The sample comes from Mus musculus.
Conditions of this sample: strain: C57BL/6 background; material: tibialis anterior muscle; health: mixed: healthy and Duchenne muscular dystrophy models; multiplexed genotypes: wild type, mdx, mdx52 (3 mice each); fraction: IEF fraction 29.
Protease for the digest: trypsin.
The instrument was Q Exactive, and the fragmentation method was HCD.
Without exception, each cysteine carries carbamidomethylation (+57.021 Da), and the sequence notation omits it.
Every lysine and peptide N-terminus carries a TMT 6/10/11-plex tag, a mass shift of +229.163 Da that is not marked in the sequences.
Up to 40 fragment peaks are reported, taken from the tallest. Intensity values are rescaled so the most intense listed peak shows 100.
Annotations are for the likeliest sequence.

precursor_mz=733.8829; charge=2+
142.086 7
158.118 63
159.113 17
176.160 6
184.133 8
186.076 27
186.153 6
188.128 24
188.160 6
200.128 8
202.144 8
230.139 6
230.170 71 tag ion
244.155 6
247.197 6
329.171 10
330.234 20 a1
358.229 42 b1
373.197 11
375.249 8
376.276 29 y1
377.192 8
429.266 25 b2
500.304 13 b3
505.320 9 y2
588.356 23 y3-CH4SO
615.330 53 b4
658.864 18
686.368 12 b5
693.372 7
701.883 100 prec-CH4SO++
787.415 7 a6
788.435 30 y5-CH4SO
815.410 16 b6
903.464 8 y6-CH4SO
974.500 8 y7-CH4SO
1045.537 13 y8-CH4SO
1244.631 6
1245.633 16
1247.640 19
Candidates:
1. QAADAEM(ox)EK, probability 99%
Formula: C55[13C]8H105N13[15N]2O22S; Calculated monoisotopic mass: 1465.7488 Da; Protein: Plectin (Plec, Q9QXS1); Protein positions: 2306-2314; Taxon: Mus musculus; Stretches of unproven order: none